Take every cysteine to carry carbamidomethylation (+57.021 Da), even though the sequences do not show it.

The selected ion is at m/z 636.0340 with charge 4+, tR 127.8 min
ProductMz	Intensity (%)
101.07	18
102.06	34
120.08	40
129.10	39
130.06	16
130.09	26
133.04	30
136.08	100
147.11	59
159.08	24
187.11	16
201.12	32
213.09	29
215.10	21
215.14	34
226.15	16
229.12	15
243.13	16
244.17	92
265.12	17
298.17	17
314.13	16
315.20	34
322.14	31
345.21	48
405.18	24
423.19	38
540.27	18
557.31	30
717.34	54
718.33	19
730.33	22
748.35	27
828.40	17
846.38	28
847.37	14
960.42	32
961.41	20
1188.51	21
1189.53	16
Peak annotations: imm Q at 101.07; imm E at 102.06; y1-H2O at 129.10; y1-NH3 at 130.09; imm C(cam) at 133.04; imm Y at 136.08; y1 at 147.11; b2 at 159.08; internal VD-CO at 187.11; internal DI-CO at 201.12; internal PD at 213.09; internal VD at 215.10; internal IT at 215.14; y2-H2O at 226.15; internal DI at 229.12; y2 at 244.17; internal YT at 265.12; y3-NH3 at 298.17; internal TPD at 314.13; y3 at 315.20; b3 at 322.14; b4-H2O at 405.18; b4 at 423.19; y5-NH3 at 540.27; y5 at 557.31; y6 at 717.34; b7-H2O at 730.33; b7 at 748.35; y7 at 846.38; y8 at 960.42
Proposed sequence: TGYTPDITGTSCVDLNECNQAPK, 99%
Modified residues: only the fixed ones | Formula: C104H165N29O41S2 | Precursor error: -3.5 ppm | Source protein: Fibrillin-1 (FBN1, P35555) | Location: 2431-2453 | Measured neutral mass: 2540.107 Da

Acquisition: Species sampled: Homo sapiens. Sample details: material: colorectal tissue, microdissected cells (FFPE); clinical group: normal mucosa. Peptides were generated by digestion with trypsin. How were the ions fragmented? By HCD.